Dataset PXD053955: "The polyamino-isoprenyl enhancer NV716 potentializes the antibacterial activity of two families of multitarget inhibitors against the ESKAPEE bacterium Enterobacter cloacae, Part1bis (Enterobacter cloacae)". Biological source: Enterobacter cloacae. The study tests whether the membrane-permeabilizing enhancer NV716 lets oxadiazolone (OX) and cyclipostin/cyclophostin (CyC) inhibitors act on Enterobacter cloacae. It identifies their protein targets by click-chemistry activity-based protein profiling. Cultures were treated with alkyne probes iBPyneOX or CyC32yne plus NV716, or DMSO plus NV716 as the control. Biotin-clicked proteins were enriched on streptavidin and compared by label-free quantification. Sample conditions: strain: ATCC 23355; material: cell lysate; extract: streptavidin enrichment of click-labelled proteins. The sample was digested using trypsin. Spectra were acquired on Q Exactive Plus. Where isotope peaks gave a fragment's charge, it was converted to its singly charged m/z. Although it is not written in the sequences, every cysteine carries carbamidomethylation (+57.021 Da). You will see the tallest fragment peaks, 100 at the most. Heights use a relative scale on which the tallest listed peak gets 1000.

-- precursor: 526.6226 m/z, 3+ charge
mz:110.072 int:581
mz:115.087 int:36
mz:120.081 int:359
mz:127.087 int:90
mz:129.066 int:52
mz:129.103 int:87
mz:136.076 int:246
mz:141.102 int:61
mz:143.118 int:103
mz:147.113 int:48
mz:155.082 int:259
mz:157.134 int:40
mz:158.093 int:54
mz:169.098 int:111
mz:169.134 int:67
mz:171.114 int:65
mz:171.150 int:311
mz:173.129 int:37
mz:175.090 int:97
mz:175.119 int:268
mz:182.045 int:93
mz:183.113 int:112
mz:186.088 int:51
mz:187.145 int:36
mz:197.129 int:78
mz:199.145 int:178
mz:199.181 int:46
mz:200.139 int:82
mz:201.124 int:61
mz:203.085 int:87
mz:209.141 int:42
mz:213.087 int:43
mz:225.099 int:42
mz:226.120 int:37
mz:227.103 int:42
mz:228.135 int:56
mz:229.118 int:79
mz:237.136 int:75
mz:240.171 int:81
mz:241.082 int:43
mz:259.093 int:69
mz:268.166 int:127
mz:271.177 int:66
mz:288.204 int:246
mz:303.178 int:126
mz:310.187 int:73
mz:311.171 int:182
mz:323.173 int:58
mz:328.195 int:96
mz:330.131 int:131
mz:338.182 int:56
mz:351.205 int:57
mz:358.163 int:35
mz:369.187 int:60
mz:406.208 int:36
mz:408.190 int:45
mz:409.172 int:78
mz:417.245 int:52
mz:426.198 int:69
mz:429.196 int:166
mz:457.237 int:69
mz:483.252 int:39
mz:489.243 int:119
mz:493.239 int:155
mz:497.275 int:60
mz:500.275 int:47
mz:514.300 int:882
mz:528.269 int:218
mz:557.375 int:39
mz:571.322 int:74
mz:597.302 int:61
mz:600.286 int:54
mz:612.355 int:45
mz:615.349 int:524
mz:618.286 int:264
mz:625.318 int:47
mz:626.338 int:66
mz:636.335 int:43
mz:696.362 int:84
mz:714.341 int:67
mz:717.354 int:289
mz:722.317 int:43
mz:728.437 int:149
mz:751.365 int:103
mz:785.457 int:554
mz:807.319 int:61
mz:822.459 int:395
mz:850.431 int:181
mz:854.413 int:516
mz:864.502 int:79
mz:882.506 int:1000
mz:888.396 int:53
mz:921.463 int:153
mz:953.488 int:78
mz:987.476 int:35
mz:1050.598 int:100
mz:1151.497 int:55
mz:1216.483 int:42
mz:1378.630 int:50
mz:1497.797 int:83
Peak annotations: 175.119 y1+ | 288.204 y2+ | 417.245 y3+ | 514.300 y4+ | 615.349 y5+ | 728.437 y6+ | 785.457 y7+ | 882.506 y8+ | 1050.598 y10+ | 199.145 b2+ | 528.269 b5+ | 625.318 b6+ | 696.362 b7+ | 850.431 b9+ | 158.093 y1-NH3+ | 271.177 y2-NH3+ | 497.275 y4-NH3+ | 864.502 y8-H2O+ | 171.150 a2+ | 500.275 a5+ | 226.120 int(APG) | 268.166 int(PGI) | 323.173 int(PAPG) | 330.131 int(EEA) | 358.163 int(VEE) | 429.196 int(VEEA)
Potential peptides: {"VVEEAPAPGITPELR": 0.99}
Mods: none
Backbone bonds with an ion: 11 of 14
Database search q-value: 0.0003
Precursor neutral mass: 1576.846 Da
Stretches of unproven order: E3-A5